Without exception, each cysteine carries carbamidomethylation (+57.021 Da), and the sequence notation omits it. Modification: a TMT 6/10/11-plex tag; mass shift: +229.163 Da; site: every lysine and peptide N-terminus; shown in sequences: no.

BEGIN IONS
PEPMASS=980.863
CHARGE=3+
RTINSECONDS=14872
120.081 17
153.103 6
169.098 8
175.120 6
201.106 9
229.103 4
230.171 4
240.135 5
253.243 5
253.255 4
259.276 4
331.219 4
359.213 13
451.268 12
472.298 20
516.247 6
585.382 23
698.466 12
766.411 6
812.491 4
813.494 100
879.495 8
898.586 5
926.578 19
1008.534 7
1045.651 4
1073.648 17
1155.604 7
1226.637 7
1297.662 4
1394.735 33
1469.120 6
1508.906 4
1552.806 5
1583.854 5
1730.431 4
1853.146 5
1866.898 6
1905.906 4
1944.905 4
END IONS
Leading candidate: EILLDIFPMSGTPAAFEILSDYIR, 0.90
PTMs: only the fixed ones | Elemental formula: C134[13C]4H215N28[15N]O39S | Calculated mass: 2939.5557 Da | Cleavages seen: 16 of 23 | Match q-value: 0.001 | Species: Mytilus galloprovincialis | Residues whose order the peaks leave open: P8-S10, G11-T12, P13-A14, L19-D21, Y22-I23
Fragment ions: {"120.08": "F immonium", "169.10": "internal PA", "175.12": "y1", "201.11": "internal PM-CO", "229.10": "internal PM", "230.17": "tag ion", "240.14": "internal PAA", "331.22": "a1", "359.21": "b1", "451.27": "y3", "472.30": "b2", "516.25": "internal PAAFE", "585.38": "b3", "698.47": "b4", "766.41": "y6", "813.49": "b5", "879.50": "y7", "898.59": "a6", "926.58": "b6", "1008.53": "y8", "1045.65": "a7", "1073.65": "b7", "1155.60": "y9", "1226.64": "y10", "1394.74": "y12", "1552.81": "y14"}

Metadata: Organism of origin: Mytilus galloprovincialis. Sample conditions: material: oocytes; multiplexed conditions: seawater control, DMSO 1.5 M, ethylene glycol 1.5 M, each cryoprotectant with flash freezing or monitored slow freezing; fraction: 7. The proteins underwent trypsin digestion. The data come from LTQ Orbitrap Elite.